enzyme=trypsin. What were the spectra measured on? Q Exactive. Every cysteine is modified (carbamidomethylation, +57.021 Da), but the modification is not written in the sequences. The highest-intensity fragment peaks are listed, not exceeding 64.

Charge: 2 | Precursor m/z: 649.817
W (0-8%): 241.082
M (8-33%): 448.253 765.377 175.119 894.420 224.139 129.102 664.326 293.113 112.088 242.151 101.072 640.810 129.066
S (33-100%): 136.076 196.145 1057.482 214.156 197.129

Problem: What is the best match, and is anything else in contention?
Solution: QLYETTDTATR (confidence 0.99)

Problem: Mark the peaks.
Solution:
175.119  y1
448.253  y4
664.326  y6
765.377  y7
894.420  y8
1057.482  y9
242.151  b2
224.139  b2-H2O
101.072  a1
214.156  a2
640.810  precursor-H2O²⁺
293.113  int(YE)
112.088  immonium R-NH3
136.076  immonium Y

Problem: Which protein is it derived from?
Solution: Exportin 7 (XPO7, F7C3B4), residues 17 to 27.

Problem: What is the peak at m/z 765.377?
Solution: m/z 765.377 is labelled y7, which refers to the last 7 residues (TTDTATR), charge 1+.

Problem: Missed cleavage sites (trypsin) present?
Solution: No.